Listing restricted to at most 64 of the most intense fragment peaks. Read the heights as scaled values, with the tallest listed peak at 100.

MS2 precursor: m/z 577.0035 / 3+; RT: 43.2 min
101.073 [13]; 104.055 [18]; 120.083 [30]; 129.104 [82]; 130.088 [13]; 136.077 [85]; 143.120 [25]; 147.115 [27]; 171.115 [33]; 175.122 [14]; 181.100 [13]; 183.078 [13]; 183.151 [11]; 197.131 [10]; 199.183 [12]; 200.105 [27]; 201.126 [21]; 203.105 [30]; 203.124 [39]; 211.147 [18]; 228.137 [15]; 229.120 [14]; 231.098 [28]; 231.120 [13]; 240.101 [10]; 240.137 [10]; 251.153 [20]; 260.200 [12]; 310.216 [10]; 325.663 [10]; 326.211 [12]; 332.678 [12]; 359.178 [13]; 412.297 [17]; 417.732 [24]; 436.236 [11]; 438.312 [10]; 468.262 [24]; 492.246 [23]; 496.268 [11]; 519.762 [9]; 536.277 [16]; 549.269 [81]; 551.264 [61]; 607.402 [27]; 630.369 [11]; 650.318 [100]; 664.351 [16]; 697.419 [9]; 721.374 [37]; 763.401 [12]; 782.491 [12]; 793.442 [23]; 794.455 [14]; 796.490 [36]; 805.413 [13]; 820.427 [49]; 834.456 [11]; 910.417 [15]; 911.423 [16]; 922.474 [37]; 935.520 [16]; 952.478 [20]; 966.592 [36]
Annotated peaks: 147.115 y1, 492.246 y6, 549.269 y7, 650.318 y8, 325.663 y8++, 763.401 y9, 820.427 y10, 231.120 b2, 359.178 b3, 697.419 b6, 796.490 b7, 966.592 b9, 129.104 y1-H2O, 130.088 y1-NH3, 203.124 a2, 310.216 internal-PLV, 438.312 internal-KPLV, 101.073 Q immonium, 104.055 M immonium
Possible sequences:
1) MVQKPLVIGITGGSGSGK, confident, 99%
Theoretical neutral mass: 1727.9604 Da | Mass error: +16.3 ppm | Measured neutral mass: 1727.989 Da | Order not fixed by the main ion series: M1-V2, K4-L6, G13-G17

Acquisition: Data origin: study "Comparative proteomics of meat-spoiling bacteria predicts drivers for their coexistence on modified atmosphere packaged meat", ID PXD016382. The protease used was trypsin. Fragmentation was carried out by HCD, with Q Exactive HF-X as the instrument.